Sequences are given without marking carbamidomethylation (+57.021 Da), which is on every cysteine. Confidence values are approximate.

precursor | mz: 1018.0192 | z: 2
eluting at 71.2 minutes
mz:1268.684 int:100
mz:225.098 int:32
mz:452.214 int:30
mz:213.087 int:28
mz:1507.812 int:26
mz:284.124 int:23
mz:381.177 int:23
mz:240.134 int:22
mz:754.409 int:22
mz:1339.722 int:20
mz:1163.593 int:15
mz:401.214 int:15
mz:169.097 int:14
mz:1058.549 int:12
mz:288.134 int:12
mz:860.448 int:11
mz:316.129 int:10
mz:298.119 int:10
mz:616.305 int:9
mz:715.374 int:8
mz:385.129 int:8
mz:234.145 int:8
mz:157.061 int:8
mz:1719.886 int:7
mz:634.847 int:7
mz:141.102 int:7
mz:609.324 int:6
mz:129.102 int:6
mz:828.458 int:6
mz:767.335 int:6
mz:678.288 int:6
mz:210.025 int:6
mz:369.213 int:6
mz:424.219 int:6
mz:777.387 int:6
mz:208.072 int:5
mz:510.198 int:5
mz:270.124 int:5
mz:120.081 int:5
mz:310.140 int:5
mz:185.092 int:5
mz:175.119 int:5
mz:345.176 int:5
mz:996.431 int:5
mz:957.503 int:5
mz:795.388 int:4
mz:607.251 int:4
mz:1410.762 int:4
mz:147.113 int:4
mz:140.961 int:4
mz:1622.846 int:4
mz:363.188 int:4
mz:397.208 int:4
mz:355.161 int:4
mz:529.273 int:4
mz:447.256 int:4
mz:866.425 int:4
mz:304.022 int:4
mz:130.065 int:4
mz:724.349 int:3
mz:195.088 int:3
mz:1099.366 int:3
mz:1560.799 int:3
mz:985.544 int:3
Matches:
1. EWPDPAAPITEIVSQPER (highly likely, 90%)
Formula: C91H139N23O30
Monoisotopic mass: 2034.0058 Da
Mass error: +8.9 ppm
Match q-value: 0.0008
Neutral mass: 2034.024 Da
Stretches of unproven order: E1-W2, P8-I9, P16-E17
Fragment ions: int(PA-CO) = 141.102; int(PA) = 169.097; y1 = 175.119; int(PD-CO) = 185.092; int(PD) = 213.087; int(PAA) = 240.134; int(DPA) = 284.124; a2 = 288.134; b2-H2O = 298.119; int(PDP) = 310.140; b2 = 316.129; int(QPE) = 355.161; int(PDPA) = 381.177; y3 = 401.214; int(PDPAA) = 452.214; b4-H2O = 510.198; y4 = 529.273; b5-H2O = 607.251; y5 = 616.305; y11 2+ = 634.847; b6-H2O = 678.288; y6 = 715.374; y14 2+ = 754.409; b7 = 767.335; y7 = 828.458; y16 2+ = 860.448; y8 = 957.503; y9 = 1058.549; y11 = 1268.684; y12 = 1339.722; y13 = 1410.762; y14 = 1507.812; y15 = 1622.846; y16 = 1719.886

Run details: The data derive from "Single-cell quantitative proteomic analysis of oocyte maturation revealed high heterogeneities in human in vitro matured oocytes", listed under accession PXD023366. Sampled organism(s): Homo sapiens. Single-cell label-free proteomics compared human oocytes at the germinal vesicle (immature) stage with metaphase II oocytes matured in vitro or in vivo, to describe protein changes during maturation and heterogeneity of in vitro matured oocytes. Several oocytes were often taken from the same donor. Single oocytes lysed in RapiGest, reduced with DTT, alkylated with iodoacetamide, digested with trypsin, desalted on StageTips; label-free LC-MS/MS on a Q Exactive HF. enzyme=trypsin. Fragmentation: HCD; instrument: Q Exactive HF.